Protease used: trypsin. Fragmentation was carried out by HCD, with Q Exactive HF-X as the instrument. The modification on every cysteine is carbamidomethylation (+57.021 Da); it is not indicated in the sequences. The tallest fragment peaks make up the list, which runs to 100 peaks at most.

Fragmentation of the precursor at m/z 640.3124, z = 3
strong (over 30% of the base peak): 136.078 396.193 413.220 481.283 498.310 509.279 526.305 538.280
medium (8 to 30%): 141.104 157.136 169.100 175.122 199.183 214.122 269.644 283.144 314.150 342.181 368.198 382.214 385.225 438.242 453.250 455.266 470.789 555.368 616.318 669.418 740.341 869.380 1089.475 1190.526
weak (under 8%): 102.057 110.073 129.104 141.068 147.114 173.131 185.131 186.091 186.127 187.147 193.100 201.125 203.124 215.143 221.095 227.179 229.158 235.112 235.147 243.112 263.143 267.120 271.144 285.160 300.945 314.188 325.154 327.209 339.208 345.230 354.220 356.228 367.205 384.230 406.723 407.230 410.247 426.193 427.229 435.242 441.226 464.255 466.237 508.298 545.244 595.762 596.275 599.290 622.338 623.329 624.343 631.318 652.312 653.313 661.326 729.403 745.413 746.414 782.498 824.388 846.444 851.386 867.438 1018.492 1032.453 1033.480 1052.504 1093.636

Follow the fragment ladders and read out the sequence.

In neutral form, the 3+ precursor at m/z 640.3124 has a mass of 1917.915 Da.

y series read C-terminus first; origin at water plus a proton (19.018):
y1 175.122: +156.104 = R
y3 441.226: +266.104 = a gap (could be E + H, in either order)
y4 538.280: +97.054 = P
y5 653.313: +115.033 = D
y6 740.341: +87.028 = S
y7 869.380: +129.039 = E
y8 1032.453: +163.073 = Y
y9 1089.475: +57.022 = G
y10 1190.526: +101.051 = T
Subtracting the last y ion from MH+: 728.40 = a gap of unknown composition

b series read N-terminus first; origin at a proton (1.007):
b2 169.100: +168.093 = a gap (could be A + P, in either order)
b3 283.144: +114.044 = N
b4 382.214: +99.070 = V
b5 453.250: +71.036 = A
b6 616.318: +163.068 = Y
b7 729.403: +113.085 = L/I

So far the sequence reads {168.093}NVAYLTGYESDP{266.104}R, with masses in place of the unread parts. Each L may be isoleucine.

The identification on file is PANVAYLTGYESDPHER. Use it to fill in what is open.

PA weighs 168.090, for the gap of 168.093.
HE weighs 266.102, for the gap of 266.104.
Whole peptide: calculated 1917.886 Da, measured 1917.915.

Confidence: 0.99
What each peak is: 175.122 is y1+ | 441.226 is y3+ | 538.280 is y4+ | 269.644 is y4++ | 653.313 is y5+ | 740.341 is y6+ | 869.380 is y7+ | 1032.453 is y8+ | 1089.475 is y9+ | 545.244 is y9++ | 1190.526 is y10+ | 595.762 is y10++ | 652.312 is y11++ | 169.100 is b2+ | 283.144 is b3+ | 382.214 is b4+ | 453.250 is b5+ | 616.318 is b6+ | 729.403 is b7+ | 426.193 is y7-H2O++ | 435.242 is b5-H2O+ | 599.290 is b6-NH3+ | 141.104 is a2+ | 354.220 is a4+ | 285.160 is int(ANV) | 102.057 is immonium E | 110.073 is immonium H | 136.078 is immonium Y